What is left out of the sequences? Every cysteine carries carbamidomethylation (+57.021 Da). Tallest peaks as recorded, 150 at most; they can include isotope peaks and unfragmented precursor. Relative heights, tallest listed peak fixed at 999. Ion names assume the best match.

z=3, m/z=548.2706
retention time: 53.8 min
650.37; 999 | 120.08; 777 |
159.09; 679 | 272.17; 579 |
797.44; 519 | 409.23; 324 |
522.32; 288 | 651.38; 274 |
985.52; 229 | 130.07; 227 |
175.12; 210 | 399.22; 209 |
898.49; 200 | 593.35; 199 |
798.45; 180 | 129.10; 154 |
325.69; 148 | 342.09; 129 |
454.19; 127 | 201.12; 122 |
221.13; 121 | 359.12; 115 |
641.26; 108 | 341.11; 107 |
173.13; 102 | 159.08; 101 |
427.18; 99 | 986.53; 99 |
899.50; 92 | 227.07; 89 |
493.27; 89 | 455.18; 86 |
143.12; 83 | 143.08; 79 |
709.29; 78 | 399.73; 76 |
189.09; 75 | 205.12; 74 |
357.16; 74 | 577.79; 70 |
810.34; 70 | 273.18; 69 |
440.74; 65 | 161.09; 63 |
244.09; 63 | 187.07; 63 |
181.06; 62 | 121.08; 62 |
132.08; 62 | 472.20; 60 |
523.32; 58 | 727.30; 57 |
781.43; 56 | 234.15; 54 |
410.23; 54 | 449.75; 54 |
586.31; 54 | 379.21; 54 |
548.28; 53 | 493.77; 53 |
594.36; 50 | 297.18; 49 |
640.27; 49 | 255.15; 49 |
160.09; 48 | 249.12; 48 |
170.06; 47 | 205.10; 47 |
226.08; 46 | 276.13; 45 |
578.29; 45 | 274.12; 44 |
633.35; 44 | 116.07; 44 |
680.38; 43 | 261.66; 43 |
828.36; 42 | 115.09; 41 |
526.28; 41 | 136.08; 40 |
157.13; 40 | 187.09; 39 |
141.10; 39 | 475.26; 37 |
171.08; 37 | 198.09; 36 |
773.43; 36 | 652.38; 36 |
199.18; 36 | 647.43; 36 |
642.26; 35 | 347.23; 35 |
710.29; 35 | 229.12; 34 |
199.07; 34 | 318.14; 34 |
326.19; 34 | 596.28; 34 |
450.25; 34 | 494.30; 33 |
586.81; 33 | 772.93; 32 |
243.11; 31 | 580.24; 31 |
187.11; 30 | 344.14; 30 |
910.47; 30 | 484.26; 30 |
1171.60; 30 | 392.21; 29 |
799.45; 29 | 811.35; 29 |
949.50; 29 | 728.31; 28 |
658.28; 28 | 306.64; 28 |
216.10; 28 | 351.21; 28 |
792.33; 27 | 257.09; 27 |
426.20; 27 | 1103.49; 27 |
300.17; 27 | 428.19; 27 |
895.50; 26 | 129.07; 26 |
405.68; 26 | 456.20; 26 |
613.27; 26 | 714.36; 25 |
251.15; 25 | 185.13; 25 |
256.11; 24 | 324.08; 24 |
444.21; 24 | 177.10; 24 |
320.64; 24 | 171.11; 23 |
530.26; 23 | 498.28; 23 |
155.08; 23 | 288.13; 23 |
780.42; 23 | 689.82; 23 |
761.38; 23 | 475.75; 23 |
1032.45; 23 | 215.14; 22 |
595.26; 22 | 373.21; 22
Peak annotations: {"175.12": "y1", "272.17": "y2", "409.23": "y3", "205.12": "y3++", "522.32": "y4", "261.66": "y4++", "593.35": "y5", "297.18": "y5++", "650.37": "y6", "325.69": "y6++", "797.44": "y7", "399.22": "y7++", "898.49": "y8", "449.75": "y8++", "985.52": "y9", "493.27": "y9++", "1171.60": "y10", "586.31": "y10++", "244.09": "b2", "359.12": "b3", "472.20": "b4", "658.28": "b5", "255.15": "y2-NH3", "392.21": "y3-NH3", "633.35": "y6-NH3", "780.42": "y7-NH3", "440.74": "y8-H2O++", "484.26": "y9-H2O++", "577.79": "y10-NH3++", "226.08": "b2-H2O", "227.07": "b2-NH3", "341.11": "b3-H2O", "342.09": "b3-NH3", "454.19": "b4-H2O", "455.18": "b4-NH3", "640.27": "b5-H2O", "641.26": "b5-NH3", "727.30": "b6-H2O", "828.36": "b7-H2O", "1032.45": "b9-H2O", "1103.49": "b10-H2O", "216.10": "a2", "444.21": "a4", "129.07": "GA internal", "157.13": "AL-CO internal", "161.09": "ST-CO internal", "171.08": "ST-H2O internal", "177.10": "FG-CO internal", "185.13": "AL internal", "189.09": "ST internal", "201.12": "DL-CO internal", "205.10": "FG internal", "221.13": "TF-CO internal", "229.12": "DL internal", "249.12": "TF internal", "251.15": "LH internal", "256.11": "WS-H2O internal", "274.12": "WS internal", "276.13": "FGA internal", "300.17": "LW internal", "344.14": "DDL internal", "379.21": "GALH internal", "120.08": "immonium F", "159.09": "immonium W", "121.08": "immonium F isotope", "160.09": "immonium W isotope", "273.18": "y2 isotope", "326.19": "y6++ isotope", "399.73": "y7++ isotope", "410.23": "y3 isotope", "450.25": "y8++ isotope", "493.77": "y9++ isotope", "523.32": "y4 isotope", "578.29": "y10-NH3++ isotope", "586.81": "y10++ isotope", "594.36": "y5 isotope", "642.26": "b5-NH3 isotope", "651.38": "y6 isotope", "652.38": "y6 2nd isotope", "728.31": "b6-H2O isotope", "798.45": "y7 isotope", "799.45": "y7 2nd isotope", "899.50": "y8 isotope", "986.53": "y9 isotope"}
Peptide: QDDLWSTFGALHPR
Estimated probability: 99%
PTMs: none
Molecular formula: C74H107N21O22
Precursor error: +0.0 ppm
Cleavages seen: 12 of 13
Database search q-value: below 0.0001
Source protein: 3'-phosphate/5'-hydroxy nucleic acid ligase (FRAAL4283, Q0RHU8)
Order not shown by the fragments: Q1-D2

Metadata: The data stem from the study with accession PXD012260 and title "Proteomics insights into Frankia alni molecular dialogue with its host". The sample derives from Frankia alni ACN14a. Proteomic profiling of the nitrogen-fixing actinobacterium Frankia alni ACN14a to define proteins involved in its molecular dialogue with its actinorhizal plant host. Recorded for this sample: strain: ACN14a. Digestion: trypsin. Instrument: Q Exactive.